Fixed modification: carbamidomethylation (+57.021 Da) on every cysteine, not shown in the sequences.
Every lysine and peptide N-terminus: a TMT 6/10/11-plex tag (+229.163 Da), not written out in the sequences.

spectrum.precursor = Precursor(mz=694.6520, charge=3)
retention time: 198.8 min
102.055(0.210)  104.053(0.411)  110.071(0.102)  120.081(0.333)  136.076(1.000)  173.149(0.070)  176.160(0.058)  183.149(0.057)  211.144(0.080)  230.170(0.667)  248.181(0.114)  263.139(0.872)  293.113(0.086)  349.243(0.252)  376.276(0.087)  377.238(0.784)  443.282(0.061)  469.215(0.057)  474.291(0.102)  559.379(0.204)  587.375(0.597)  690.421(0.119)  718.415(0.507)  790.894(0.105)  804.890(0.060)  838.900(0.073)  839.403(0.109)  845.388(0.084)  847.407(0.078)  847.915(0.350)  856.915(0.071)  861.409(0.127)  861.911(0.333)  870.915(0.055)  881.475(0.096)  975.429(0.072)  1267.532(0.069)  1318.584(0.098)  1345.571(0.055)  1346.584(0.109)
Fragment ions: imm Y 136.08, y2+ 263.14, b1+ 377.24, whole tag 230.17, b3+ 587.38, b4+ 718.42, imm M 104.05, imm F 120.08, a1+ 349.24, imm E 102.06, a3+ 559.38, b12-H3PO4++ 861.41, a4+ 690.42, b2+ 474.29, b5+ 881.48, internal YE 293.11, y7-H3PO4+ 845.39, internal PL 211.14, internal PL-CO 183.15
Candidate: FPLMYEENS(ph)RENPF - confident, 99%
Molecular formula: C88[13C]4H134N20[15N]O30PS
Theoretical neutral mass: 2080.9168 Da
Matched intensity: 75%
Protein match: Secretogranin-2 (Scg2, Q03517)
Organism: Mus musculus
Peptide ends: one end was not made by the enzyme
Stretches of unproven order: E6-N12, P13-F14

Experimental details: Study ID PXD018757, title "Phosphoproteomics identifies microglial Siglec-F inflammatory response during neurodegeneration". This sample is of Mus musculus origin. Sample conditions: method: TMT labelled, phosphopeptide enrichment, LC-MS/MS. Protease for the digest: trypsin. Spectra were acquired by HCD fragmentation.